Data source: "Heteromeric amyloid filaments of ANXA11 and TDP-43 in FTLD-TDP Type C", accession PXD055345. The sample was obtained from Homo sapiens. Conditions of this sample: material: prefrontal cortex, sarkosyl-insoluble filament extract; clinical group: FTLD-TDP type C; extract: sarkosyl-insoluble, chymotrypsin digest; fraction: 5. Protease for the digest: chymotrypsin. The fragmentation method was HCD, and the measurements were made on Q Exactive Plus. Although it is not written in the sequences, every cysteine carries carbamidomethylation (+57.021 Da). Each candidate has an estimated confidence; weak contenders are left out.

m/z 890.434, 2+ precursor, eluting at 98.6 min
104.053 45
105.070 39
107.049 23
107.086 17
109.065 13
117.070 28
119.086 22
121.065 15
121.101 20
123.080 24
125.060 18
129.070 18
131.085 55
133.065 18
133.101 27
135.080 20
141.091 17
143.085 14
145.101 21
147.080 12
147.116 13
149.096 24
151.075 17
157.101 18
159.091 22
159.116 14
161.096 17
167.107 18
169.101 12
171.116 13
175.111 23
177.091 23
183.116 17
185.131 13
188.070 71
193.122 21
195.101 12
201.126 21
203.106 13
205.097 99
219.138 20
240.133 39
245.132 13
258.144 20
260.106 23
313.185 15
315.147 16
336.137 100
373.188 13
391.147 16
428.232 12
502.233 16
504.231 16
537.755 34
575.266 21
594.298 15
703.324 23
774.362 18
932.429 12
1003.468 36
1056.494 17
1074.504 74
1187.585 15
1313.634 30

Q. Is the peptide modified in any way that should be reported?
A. None.

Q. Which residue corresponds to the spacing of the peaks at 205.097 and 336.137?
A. The two peaks differ by 131.040; this matches methionine (M), residue mass 131.040.

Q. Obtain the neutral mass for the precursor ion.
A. 1778.853 Da, calculated as (m/z − 1.00728) × 2.

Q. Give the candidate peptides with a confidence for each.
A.
- AMGMLAGAATGAALGSLMW (confidence 0.99)

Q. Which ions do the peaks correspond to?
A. y2 = 336.137 | y1 = 205.097 | b13 = 1074.504 | imm. M = 104.053 | internal LGS-H2O = 240.133 | b12 = 1003.468 | b16-H2O = 1313.634 | b3 = 260.106 | b8 = 703.324 | imm. W = 159.091 | b6 = 575.266 | internal LGS = 258.144 | b9 = 774.362 | b13-H2O = 1056.494 | b5 = 504.231 | b4 = 391.147 | internal LAGA = 313.185 | b14 = 1187.585 | internal GMLA = 373.188 | b11 = 932.429

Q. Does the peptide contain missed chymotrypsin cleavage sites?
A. 3 missed: after L5, L14 and L17.